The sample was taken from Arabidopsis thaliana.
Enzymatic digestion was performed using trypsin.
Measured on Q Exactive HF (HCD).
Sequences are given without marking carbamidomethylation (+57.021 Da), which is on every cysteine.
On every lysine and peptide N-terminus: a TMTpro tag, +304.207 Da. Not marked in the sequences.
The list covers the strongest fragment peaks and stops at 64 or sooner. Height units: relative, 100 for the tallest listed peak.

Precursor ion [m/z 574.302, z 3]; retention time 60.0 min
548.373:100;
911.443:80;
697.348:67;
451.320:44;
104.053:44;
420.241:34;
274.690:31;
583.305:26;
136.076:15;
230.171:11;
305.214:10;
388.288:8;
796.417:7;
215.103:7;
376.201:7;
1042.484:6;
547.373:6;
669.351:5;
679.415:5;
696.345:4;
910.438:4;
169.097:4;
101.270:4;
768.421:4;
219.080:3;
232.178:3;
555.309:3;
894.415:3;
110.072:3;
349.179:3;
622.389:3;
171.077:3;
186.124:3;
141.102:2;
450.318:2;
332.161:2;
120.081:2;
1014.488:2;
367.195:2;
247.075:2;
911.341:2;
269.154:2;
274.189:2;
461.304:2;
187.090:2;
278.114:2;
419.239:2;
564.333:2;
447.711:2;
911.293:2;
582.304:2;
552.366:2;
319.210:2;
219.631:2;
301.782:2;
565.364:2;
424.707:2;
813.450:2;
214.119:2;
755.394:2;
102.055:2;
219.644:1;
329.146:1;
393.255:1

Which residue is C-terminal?
K, lysine.

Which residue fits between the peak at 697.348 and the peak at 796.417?
A difference of 99.069 is observed; it matches valine (V), residue mass 99.068.

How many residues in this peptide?
It contains 9 residues.

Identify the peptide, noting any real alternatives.
DYNVDMMPK
Probability correct: 99%

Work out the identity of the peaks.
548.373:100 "y2";
911.443:80 "b5";
697.348:67 "b3";
451.320:44 "y1";
104.053:44 "imm(M)";
420.241:34 "b1";
274.690:31 "y2++";
583.305:26 "b2";
136.076:15 "imm(Y)";
230.171:11 "unassigned";
305.214:10 "tag ion";
388.288:8 "unassigned";
796.417:7 "b4";
215.103:7 "int VD";
376.201:7 "unassigned";
1042.484:6 "b6";
547.373:6 "unassigned";
669.351:5 "a3";
679.415:5 "y3";
696.345:4 "unassigned";
910.438:4 "unassigned";
169.097:4 "unassigned";
101.270:4 "unassigned";
768.421:4 "a4";
219.080:3 "int DM-CO";
232.178:3 "unassigned";
555.309:3 "a2";
894.415:3 "b5-NH3";
110.072:3 "unassigned";
349.179:3 "unassigned";
622.389:3 "unassigned";
171.077:3 "unassigned";
186.124:3 "int NV-CO";
141.102:2 "unassigned";
450.318:2 "unassigned";
332.161:2 "unassigned";
120.081:2 "unassigned";
1014.488:2 "a6";
367.195:2 "unassigned";
247.075:2 "int DM";
911.341:2 "unassigned";
269.154:2 "unassigned";
274.189:2 "unassigned";
461.304:2 "unassigned";
187.090:2 "unassigned";
278.114:2 "int YN";
419.239:2 "unassigned";
564.333:2 "unassigned";
447.711:2 "unassigned";
911.293:2 "unassigned";
582.304:2 "unassigned";
552.366:2 "unassigned";
319.210:2 "unassigned";
219.631:2 "unassigned";
301.782:2 "unassigned";
565.364:2 "unassigned";
424.707:2 "unassigned";
813.450:2 "unassigned";
214.119:2 "int NV";
755.394:2 "unassigned";
102.055:2 "unassigned";
219.644:1 "unassigned";
329.146:1 "int NVD";
393.255:1 "unassigned"

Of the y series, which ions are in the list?
y1, y2 and y3.

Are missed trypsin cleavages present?
Missed cleavages: none.

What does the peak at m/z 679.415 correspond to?
m/z 679.415 corresponds to y3, i.e. the last 3 residues (MPK), charge 1+.

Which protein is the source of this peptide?
Guanosine nucleotide diphosphate dissociation inhibitor 1 (GDI1, Q96254), residues 70 to 78; number of other genes with the same peptide: 2.